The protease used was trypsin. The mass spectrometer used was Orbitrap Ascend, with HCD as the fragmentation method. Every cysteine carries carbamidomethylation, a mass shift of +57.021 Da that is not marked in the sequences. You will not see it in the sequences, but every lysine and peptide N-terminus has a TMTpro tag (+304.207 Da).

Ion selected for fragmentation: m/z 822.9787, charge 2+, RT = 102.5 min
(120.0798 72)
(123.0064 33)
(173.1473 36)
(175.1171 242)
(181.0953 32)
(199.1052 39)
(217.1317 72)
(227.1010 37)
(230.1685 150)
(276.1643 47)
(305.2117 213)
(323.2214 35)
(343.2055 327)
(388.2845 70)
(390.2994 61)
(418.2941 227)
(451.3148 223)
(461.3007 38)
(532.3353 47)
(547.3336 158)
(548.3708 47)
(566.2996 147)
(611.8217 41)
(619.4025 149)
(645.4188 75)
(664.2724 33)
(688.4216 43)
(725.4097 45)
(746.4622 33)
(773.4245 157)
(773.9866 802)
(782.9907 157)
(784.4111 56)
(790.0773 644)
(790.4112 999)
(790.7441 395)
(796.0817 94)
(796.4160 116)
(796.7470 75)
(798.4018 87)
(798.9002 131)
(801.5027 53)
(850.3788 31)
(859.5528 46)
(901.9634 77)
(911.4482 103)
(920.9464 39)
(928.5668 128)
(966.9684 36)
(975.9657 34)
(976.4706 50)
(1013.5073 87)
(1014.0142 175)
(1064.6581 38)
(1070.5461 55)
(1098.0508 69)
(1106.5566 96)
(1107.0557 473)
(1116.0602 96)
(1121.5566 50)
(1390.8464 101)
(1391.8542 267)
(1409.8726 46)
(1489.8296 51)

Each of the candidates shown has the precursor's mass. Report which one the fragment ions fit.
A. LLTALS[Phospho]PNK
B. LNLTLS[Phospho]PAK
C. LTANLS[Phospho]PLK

B; LNLTLS[Phospho]PAK.

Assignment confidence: very high
Peak identities:
parent-H3PO4++ 773.9866
b(1) 418.2941
y(1) 451.3148
intact tag 305.2117
y(3) 619.4025
b(6)-H3PO4 928.5668
b(3) 645.4188
a(1) 390.2994
y(5)-H3PO4 801.5027
b(2) 532.3353
b(5) 859.5528
y(4)-H3PO4 688.4216
b(4) 746.4622